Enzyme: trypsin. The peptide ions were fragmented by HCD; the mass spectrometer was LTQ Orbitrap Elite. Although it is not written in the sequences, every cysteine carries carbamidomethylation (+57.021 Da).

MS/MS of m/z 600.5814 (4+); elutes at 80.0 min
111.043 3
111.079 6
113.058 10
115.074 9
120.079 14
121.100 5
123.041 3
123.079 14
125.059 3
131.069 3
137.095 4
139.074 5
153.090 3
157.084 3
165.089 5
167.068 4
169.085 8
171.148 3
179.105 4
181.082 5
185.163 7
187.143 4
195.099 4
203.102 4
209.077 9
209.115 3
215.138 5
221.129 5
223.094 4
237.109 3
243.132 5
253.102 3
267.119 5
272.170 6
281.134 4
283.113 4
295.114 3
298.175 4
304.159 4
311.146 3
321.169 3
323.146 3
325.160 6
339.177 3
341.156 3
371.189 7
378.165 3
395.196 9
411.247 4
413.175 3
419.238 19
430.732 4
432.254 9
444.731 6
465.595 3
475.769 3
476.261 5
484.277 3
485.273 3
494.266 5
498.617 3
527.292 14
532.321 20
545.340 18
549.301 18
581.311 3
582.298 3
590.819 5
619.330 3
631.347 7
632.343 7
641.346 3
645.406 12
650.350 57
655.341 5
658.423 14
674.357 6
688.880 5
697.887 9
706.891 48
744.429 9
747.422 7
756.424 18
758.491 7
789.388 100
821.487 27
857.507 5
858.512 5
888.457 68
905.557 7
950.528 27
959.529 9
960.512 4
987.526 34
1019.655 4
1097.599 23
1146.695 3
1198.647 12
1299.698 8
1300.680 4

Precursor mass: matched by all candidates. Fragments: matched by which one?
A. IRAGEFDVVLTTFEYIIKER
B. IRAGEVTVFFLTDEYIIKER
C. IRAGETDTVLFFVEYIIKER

Answer: A, IRAGEFDVVLTTFEYIIKER. Matched fragment ions of the b and y series: 23 for A, 10 for B and 9 for C.

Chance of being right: 99%
Peak labels: 120.08 (imm(F)), 187.14 (internal LT-CO), 203.10 (internal TT), 215.14 (internal LT), 304.16 (y2), 378.17 (internal TFE), 395.20 (b7^2), 411.25 (y6^2), 432.25 (y3), 444.73 (b8^2), 475.77 (y7^2), 494.27 (b9^2), 527.29 (b5), 545.34 (y4), 549.30 (y8^2), 590.82 (y9-H2O^2), 641.35 (y10-H2O^2), 650.35 (y10^2), 658.42 (y5), 674.36 (b6), 697.89 (y11-H2O^2), 706.89 (y11^2), 747.42 (y12-H2O^2), 756.42 (y12^2), 789.39 (b7), 821.49 (y6), 888.46 (b8), 950.53 (y7), 959.53 (a9), 987.53 (b9), 1097.60 (y8), 1198.65 (y9), 1299.70 (y10)